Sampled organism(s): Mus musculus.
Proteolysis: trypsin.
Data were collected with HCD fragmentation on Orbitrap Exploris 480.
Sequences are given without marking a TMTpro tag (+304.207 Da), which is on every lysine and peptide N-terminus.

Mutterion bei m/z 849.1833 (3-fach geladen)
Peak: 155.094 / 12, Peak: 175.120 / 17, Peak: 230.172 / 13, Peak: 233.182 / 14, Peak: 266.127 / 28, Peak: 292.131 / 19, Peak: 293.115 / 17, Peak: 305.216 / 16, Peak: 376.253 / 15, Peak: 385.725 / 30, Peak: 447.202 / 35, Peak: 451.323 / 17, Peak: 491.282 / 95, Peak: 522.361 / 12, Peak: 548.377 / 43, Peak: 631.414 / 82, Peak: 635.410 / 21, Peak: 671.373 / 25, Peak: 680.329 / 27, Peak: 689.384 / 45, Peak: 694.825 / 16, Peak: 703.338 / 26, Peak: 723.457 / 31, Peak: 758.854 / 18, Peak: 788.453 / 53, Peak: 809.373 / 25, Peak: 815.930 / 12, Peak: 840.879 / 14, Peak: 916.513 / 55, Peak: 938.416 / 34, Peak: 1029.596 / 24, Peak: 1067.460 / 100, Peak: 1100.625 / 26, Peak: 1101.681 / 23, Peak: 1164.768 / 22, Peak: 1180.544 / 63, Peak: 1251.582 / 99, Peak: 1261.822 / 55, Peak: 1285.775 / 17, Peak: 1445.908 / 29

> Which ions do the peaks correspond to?
451.323: y_1 +K, 548.377: y_2 +P, 635.410: y_3 +S, 1164.768: y_5 +PK, 1261.822: y_6 +P, 631.414: y_6++, 1445.908: y_8 +PS, 723.457: y_8++, 376.253: b_1 +A, 491.282: b_2 +D, 689.384: b_4 +PT, 788.453: b_5 +V, 916.513: b_6 +Q, 1029.596: b_7 +L, 671.373: b_4-H2O, 305.216: intact tag

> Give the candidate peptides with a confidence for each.
ADPTVQLAPSPPKSPK, probability 99%

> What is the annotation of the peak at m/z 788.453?
It is b_5 at m/z 788.453: the first 5 residues (ADPTV), charge 1+.

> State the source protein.
Protein piccolo (Pclo, Q9QYX7), residues 3536 to 3551.